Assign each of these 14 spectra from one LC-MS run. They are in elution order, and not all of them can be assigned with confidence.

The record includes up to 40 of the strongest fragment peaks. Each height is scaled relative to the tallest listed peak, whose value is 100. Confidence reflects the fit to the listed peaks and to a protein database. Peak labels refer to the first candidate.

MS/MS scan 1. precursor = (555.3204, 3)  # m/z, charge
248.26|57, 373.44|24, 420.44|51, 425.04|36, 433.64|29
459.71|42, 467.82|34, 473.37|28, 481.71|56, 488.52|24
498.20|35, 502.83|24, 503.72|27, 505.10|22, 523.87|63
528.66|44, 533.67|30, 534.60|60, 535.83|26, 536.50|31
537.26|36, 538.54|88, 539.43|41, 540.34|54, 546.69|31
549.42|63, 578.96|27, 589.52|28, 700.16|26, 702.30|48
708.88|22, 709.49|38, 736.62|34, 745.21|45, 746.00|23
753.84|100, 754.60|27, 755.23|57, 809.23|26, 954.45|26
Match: none found

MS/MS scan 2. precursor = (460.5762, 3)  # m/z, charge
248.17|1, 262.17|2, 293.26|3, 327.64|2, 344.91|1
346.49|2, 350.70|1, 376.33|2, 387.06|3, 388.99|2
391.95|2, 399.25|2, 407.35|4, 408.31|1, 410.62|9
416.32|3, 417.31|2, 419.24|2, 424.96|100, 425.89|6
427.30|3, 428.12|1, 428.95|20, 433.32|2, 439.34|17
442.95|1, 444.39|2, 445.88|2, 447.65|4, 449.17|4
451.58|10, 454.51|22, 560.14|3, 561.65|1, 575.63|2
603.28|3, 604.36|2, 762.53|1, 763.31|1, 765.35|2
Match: no peptide assigned

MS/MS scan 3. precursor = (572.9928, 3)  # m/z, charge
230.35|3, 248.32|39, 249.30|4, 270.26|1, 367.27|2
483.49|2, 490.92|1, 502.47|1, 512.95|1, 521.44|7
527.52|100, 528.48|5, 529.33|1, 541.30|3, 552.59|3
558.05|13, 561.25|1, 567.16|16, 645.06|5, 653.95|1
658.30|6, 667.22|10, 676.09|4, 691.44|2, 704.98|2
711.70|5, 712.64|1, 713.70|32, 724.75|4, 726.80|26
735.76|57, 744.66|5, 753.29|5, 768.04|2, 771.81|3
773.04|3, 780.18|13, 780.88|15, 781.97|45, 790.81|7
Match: unidentified

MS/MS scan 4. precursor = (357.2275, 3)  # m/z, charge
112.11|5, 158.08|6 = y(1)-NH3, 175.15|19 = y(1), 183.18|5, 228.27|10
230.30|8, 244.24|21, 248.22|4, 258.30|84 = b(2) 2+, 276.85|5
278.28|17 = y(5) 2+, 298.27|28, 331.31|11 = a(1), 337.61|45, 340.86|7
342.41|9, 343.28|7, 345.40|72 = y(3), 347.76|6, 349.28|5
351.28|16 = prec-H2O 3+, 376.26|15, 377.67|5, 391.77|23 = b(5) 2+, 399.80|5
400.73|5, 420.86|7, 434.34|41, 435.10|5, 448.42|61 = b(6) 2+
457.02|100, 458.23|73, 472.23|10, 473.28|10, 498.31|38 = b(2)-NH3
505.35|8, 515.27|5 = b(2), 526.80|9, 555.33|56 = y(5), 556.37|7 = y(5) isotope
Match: [+229.1629]-ERPLGLR
Reliability: medium

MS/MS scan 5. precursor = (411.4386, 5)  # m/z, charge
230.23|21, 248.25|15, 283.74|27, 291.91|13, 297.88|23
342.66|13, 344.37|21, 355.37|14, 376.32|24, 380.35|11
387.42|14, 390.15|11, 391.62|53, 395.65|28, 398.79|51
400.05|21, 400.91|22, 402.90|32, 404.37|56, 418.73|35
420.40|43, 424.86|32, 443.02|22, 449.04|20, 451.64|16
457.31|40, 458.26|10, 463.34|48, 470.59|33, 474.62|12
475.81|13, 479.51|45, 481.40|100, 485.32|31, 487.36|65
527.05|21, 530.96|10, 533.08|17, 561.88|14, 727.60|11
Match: none found

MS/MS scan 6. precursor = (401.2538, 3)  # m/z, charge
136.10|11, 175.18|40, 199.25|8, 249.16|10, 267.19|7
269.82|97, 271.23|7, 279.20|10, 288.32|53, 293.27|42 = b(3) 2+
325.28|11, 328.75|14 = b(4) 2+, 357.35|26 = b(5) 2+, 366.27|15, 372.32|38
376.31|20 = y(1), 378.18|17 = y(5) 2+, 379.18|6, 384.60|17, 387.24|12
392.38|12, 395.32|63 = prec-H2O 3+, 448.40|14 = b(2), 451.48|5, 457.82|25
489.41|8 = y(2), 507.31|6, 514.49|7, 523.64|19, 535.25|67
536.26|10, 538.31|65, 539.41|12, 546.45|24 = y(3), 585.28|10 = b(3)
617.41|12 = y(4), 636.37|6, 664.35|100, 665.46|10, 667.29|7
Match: [+229.1629]-FAHAGLK[+229.1629]
Reliability: medium

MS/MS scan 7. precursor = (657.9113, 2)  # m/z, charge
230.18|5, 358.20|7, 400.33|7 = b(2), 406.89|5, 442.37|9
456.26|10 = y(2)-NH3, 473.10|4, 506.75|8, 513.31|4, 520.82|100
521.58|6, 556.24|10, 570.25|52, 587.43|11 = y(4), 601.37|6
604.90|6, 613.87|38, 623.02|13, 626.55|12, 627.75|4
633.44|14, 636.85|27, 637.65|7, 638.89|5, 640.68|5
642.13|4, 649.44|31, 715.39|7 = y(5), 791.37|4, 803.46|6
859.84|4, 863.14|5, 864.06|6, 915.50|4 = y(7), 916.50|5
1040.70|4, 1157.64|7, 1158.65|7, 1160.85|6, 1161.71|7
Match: [+229.1629]-AVISQGGPK[+229.1629]
Reliability: low

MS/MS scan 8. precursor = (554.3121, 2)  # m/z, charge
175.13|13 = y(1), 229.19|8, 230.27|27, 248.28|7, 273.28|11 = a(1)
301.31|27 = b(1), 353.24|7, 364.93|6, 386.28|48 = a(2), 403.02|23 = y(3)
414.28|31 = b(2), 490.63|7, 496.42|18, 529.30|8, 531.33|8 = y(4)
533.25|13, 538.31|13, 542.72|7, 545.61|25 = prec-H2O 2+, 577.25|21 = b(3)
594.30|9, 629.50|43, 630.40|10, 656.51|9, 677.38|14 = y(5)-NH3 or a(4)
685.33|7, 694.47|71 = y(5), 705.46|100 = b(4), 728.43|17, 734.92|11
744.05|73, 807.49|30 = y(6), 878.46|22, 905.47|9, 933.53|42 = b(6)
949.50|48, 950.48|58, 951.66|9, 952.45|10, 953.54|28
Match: [+229.1629]-AIYQPMR
Reliability: fairly high
Explained intensity: 49% | Bonds covered: 5 of 6 | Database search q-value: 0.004 | Stretches of unproven order: P5-M6

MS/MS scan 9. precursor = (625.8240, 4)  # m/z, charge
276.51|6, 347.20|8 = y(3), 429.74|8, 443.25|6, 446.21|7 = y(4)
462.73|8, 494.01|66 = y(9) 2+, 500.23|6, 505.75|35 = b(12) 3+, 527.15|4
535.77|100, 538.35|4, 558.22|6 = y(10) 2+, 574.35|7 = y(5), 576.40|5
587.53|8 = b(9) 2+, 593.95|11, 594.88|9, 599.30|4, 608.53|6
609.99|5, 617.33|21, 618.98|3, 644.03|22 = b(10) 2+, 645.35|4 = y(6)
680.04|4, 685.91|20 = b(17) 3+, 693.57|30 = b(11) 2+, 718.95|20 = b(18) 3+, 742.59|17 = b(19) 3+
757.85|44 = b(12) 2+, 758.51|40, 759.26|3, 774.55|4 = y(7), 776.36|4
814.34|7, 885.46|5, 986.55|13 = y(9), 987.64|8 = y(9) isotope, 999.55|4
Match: [+229.1629]-GDVHNHGNILVEPDEAQVATR
Reliability: high
Explained intensity: 54% | Bonds covered: 10 of 20 | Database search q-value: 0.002 | Stretches of unproven order: G1-I9, P13-D14, T20-R21

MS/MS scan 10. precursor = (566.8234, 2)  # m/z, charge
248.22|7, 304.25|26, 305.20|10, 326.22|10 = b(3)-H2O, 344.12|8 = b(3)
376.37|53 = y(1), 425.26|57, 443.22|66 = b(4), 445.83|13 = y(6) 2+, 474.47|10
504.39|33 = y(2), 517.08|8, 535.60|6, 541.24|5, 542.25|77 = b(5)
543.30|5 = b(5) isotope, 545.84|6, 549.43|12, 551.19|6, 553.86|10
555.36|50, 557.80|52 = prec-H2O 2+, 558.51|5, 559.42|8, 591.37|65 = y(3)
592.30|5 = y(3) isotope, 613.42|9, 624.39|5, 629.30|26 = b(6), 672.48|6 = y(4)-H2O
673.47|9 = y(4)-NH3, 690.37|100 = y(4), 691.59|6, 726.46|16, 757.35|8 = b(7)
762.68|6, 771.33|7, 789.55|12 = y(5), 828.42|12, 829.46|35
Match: [+42.0106]-AETVVSQK[+229.1629]
Reliability: fairly high
Explained intensity: 63% | Bonds covered: 6 of 7 | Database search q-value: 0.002 | Stretches of unproven order: A1-E2

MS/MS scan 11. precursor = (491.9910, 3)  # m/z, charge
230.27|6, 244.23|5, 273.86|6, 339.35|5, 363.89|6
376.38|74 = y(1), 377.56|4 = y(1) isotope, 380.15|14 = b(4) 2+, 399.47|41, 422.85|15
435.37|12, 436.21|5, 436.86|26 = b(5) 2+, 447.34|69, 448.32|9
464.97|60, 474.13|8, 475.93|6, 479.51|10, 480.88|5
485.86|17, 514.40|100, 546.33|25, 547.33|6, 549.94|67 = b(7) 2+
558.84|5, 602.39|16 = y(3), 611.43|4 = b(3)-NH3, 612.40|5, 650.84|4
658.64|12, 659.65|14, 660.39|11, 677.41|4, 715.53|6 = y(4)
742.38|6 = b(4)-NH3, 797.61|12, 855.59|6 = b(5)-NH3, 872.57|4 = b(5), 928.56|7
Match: [+229.1629]-RELMLLIK[+229.1629]
Reliability: low

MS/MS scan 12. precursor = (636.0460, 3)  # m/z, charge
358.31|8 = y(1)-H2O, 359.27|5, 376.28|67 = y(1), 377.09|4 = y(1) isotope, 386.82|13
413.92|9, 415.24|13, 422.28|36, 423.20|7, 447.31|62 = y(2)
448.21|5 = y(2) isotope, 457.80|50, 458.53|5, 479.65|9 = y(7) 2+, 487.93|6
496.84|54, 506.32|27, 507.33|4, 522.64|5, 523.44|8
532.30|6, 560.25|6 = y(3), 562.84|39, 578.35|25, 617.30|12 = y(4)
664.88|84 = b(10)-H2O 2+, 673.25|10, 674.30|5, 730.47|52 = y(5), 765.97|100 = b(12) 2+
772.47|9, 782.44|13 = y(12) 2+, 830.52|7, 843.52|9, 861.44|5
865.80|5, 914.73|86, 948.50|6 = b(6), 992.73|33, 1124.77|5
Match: [+229.1629]-NNLVFMIDLGLAK[+229.1629]
Reliability: fairly high
Explained intensity: 47% | Bonds covered: 7 of 12 | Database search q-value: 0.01 | Stretches of unproven order: N2-M6, I7-D8

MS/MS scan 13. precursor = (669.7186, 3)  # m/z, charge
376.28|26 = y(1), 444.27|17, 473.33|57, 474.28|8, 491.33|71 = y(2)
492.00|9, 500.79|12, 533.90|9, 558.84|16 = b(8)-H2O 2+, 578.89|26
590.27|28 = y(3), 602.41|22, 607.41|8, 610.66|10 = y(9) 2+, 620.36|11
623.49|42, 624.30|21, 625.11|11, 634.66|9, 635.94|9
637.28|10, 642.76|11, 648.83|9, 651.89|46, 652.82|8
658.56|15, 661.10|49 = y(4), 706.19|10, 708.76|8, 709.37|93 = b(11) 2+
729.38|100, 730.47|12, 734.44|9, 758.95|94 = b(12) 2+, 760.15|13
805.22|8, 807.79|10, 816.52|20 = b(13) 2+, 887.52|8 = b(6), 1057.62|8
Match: [+229.1629]-SMLNLVSC[+57.0215]LVAVDK[+229.1629]
Reliability: high
Explained intensity: 43% | Bonds covered: 6 of 13 | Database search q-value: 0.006 | Stretches of unproven order: S1-L5, S7-V10

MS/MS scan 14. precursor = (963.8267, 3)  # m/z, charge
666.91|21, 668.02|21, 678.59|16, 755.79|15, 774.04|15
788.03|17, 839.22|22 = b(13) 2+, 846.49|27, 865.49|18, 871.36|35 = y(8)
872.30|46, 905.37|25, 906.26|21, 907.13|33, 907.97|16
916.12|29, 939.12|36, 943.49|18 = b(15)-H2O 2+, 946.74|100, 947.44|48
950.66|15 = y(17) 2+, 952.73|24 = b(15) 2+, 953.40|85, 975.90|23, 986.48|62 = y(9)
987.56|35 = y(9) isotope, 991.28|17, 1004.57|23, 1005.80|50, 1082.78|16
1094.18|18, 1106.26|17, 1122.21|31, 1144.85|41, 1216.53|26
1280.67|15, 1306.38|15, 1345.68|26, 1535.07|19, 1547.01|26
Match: [+229.1629]-NSFAQNVLDDLVMQVDPSNLEVGR
Reliability: low

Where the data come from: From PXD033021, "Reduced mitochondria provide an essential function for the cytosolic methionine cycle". Organism(s): Paratrimastix pyriformis. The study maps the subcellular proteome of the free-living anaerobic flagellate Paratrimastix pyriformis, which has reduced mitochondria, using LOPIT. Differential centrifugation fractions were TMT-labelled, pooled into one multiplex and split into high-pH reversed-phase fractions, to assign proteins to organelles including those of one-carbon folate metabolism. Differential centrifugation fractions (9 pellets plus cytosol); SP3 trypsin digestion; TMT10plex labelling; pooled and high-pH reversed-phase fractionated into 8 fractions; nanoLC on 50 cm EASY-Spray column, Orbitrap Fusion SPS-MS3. The protease here was trypsin. MS/MS on Orbitrap Fusion, fragmentation by CID. Low-resolution MS/MS; allow 0.5 m/z on fragment masses.